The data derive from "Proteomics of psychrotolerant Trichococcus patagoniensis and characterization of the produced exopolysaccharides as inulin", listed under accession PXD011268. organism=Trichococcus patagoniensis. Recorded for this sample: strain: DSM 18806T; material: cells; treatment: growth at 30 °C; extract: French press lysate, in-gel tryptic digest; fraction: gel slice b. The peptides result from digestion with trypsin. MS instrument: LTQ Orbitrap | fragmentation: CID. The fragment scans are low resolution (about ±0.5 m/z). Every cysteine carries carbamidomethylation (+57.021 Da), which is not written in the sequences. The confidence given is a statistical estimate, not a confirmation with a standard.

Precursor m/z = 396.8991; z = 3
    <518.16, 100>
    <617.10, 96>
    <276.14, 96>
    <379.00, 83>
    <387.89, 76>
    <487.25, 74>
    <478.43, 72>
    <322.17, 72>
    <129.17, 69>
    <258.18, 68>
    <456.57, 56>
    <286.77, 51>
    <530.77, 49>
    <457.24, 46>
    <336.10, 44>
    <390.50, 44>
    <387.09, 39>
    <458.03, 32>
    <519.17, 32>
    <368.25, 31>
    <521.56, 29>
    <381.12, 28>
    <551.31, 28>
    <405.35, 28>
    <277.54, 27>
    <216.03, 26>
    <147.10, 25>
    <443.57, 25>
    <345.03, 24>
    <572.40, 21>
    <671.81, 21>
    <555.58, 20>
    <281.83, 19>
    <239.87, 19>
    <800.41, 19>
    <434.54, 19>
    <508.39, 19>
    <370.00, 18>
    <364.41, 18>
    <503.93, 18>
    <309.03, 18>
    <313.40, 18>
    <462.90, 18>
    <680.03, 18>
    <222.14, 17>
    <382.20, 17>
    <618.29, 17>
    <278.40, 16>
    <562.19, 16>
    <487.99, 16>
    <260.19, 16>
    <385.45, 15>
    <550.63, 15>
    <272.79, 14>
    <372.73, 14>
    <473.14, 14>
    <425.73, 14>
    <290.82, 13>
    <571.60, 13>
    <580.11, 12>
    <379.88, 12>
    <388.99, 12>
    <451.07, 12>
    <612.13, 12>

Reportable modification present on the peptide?
Modifications to report: none.

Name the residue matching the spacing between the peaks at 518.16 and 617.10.
Between the peaks lies a gap of 98.94, matching valine (V), for which the residue mass is 99.07.

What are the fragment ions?
147.10 y1+, 216.03 b2+, 276.14 y2+, 286.77 b5++, 309.03 y5++, 336.10 b6++, 345.03 b3+, 457.24 b8++, 473.14 b4+, 487.25 y8++, 518.16 y4+, 519.17 y4+ isotope, 551.31 y9++, 572.40 b5+, 617.10 y5+, 618.29 y5+ isotope

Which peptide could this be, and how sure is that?
  SKEKVVLEEK, probability 99%

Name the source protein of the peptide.
Aldehyde-alcohol dehydrogenase (C8U37_1337, A0A2T5I843), residues 2 to 11.